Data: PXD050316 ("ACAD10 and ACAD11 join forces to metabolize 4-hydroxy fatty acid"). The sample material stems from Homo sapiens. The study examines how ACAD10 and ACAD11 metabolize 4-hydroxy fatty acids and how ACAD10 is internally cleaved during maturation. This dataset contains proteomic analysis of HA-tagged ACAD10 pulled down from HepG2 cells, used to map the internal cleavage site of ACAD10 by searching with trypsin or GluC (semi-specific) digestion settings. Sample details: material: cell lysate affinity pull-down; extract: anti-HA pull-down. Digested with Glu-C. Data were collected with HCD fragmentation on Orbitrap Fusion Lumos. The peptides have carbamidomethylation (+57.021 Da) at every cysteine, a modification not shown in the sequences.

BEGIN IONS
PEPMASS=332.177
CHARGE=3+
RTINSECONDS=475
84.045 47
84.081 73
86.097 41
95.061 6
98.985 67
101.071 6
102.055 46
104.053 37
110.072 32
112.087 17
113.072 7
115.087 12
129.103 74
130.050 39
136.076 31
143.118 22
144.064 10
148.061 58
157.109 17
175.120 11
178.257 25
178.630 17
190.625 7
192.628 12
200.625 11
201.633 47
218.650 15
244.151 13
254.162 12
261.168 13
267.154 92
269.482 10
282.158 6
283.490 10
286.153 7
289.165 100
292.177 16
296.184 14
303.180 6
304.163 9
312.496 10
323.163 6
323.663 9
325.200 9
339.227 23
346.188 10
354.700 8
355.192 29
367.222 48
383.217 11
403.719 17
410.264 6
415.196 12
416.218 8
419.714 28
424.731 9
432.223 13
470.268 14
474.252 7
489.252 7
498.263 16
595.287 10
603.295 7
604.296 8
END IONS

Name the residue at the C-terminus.
The residue is glutamate (E).

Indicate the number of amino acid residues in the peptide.
Peptide length = 7 residues.

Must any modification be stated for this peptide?
The answer is no.

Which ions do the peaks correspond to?
148.061 (y1 +E), 304.163 (y2 +R), 432.223 (y3 +Q), 595.287 (y4 +Y), 419.714 (y6^2+ +SR), 200.625 (b3^2+ +RSR), 282.158 (b4^2+ +Y), 346.188 (b5^2+ +Q), 130.050 (y1-H2O), 286.153 (y2-H2O), 415.196 (y3-NH3), 383.217 (b3-NH3), 84.045 (immonium E-H2O), 101.071 (immonium Q), 102.055 (immonium E), 112.087 (immonium R-NH3), 136.076 (immonium Y)

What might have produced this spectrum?
#1 RSRYQRE | high

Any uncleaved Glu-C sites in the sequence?
No site was missed.

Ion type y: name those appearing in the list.
y1, y2, y3, y4 and y6.